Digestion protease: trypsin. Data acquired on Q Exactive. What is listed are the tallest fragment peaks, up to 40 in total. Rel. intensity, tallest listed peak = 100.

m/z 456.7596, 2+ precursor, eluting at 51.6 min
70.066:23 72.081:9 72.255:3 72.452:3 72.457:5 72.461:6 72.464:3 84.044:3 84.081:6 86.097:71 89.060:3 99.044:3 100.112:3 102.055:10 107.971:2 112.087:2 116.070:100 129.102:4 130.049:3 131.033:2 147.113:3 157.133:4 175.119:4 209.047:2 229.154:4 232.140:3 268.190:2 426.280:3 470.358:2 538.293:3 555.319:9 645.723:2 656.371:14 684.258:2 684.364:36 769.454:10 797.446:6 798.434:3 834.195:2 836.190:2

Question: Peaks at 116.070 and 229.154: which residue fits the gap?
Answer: The spacing comes out at 113.084. That corresponds to leucine or isoleucine (L/I), residue mass 113.084.

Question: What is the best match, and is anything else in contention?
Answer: RGVLEELP (95%)

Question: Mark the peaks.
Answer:
| m/z | ion |
|---|---|
| 70.066 | immonium P |
| 72.081 | immonium V |
| 84.044 | immonium E-H2O |
| 86.097 | immonium L/I |
| 102.055 | immonium E |
| 112.087 | immonium R-NH3 |
| 116.070 | y(1) |
| 229.154 | y(2) |
| 426.280 | b(4) |
| 538.293 | b(5)-NH3 |
| 555.319 | b(5) |
| 656.371 | a(6) |
| 684.364 | b(6) |
| 769.454 | a(7) |
| 797.446 | b(7) |

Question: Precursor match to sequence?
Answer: The calculated m/z comes out at 456.7611, for an error of -3.3 ppm.

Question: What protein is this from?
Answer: Putative Helicase (C-terminal) (NITMOv2_2415, A0A0K2GCZ6), residues 612 to 619.

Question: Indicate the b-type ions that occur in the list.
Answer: b4, b5, b6 and b7.

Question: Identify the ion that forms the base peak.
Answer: Identity of m/z 116.070: y(1) - the last residue (P), charge 1+.